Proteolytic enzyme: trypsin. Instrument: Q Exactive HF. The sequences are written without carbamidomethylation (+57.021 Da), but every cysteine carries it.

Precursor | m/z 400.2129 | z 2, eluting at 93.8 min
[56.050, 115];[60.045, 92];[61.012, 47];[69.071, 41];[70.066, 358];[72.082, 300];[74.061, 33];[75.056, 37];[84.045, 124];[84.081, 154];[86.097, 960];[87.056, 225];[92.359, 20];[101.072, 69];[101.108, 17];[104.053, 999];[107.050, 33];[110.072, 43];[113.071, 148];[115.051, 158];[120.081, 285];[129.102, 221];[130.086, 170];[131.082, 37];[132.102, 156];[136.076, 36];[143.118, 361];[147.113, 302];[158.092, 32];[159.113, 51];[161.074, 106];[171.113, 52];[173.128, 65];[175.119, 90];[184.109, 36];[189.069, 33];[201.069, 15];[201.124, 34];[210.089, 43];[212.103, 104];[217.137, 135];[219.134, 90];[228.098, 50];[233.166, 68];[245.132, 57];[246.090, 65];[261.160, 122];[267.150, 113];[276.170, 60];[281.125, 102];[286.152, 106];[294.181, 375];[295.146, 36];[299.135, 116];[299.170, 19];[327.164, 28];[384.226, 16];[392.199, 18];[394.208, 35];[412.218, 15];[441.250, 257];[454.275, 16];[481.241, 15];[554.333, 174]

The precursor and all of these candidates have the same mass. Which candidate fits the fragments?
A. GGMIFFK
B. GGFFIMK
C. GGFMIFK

A = GGMIFFK.

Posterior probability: 98%
Peaks accounted for:
K-17 immonium: 84.081
L/I immonium: 86.097
a2: 87.056
K immonium: 101.108
M immonium: 104.053
b2: 115.051
F immonium: 120.081
y1-18: 129.102
y1-17: 130.086
y1: 147.113
internal GM-28: 161.074
internal GM: 189.069
internal MI-28: 217.137
internal IF-28: 233.166
internal MI: 245.132
b3: 246.090
internal IF: 261.160
internal FF-28: 267.150
y2-18: 276.170
y2: 294.181
internal FF: 295.146
internal MIF: 392.199
y3: 441.250
y4: 554.333